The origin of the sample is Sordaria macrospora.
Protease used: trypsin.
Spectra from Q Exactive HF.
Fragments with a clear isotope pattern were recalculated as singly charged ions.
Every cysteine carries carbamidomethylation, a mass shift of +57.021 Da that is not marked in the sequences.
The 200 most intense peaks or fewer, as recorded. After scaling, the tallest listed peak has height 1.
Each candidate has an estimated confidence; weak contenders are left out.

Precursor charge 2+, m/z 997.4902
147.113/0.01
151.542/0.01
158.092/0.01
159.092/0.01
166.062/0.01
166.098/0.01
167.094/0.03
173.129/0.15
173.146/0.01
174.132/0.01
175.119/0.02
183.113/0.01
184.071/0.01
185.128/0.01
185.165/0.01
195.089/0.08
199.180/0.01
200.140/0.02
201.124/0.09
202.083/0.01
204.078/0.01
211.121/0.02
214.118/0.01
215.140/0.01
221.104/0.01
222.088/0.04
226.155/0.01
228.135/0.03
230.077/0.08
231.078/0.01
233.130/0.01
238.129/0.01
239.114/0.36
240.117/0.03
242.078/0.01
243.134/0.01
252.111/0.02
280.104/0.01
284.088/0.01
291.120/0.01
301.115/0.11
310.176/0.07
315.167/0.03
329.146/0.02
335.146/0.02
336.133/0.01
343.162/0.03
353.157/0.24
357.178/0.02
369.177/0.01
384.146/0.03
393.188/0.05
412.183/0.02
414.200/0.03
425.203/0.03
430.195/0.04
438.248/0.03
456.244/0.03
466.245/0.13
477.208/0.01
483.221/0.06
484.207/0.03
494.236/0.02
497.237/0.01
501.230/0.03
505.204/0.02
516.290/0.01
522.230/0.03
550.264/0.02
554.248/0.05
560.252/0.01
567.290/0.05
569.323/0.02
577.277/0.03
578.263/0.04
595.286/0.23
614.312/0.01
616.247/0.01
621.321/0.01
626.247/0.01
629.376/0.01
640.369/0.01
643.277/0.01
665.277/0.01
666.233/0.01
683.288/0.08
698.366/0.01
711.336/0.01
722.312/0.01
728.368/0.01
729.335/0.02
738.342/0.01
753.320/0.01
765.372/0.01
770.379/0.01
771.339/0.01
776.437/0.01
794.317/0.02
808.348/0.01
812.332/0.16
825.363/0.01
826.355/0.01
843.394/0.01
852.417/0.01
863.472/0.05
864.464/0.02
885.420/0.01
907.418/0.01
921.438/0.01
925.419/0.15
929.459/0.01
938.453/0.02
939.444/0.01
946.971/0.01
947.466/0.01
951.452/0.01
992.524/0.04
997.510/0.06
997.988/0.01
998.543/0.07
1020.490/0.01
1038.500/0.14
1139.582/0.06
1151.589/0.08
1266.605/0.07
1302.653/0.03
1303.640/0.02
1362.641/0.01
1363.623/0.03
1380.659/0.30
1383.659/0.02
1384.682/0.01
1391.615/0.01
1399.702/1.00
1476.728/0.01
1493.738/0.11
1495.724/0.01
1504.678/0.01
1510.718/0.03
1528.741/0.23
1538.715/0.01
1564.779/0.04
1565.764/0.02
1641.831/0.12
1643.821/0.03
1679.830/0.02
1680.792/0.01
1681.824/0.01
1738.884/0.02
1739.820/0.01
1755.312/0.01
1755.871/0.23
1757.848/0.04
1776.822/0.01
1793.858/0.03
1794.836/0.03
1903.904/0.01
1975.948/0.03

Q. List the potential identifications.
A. TVNDAINDLLIEEEDYK (0.90)

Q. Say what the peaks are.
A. 1380.659 y11, 812.332 y6, 173.129 a2, 925.419 y7, 1038.500 y8, 301.115 int. NDA, 1493.738 y12, 201.124 b2, 1151.589 y9, 683.288 y5, 1266.605 y10, 310.176 y2, 483.221 b5-H2O, 567.290 y9-H2O++, 554.248 y4, 430.195 b4, 1564.779 y13, 501.230 b5, 343.162 int. IND, 1793.858 y15, 414.200 int. NDAI, 456.244 int. INDL, 1363.623 y11-NH3, 425.203 y3, 315.167 b3, 484.207 b5-NH3, 794.317 y6-H2O, 412.183 b4-H2O, 938.453 b9-H2O, 329.146 int. VND, 147.113 y1, 614.312 b6, 946.971 y16++, 183.113 b2-H2O, 843.394 b8, 939.444 b9-NH3, 665.277 y5-H2O, 947.466 y16++ iso1, 826.355 b8-NH3, 711.336 b7-NH3, 1476.728 y12-NH3, 1020.490 y8-H2O, 174.132 a2 iso1, 1776.822 y15-NH3, 1362.641 y11-H2O

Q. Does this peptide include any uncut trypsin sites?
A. No, none.

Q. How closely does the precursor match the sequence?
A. +6.5 ppm, based on a calculated m/z of 997.4837.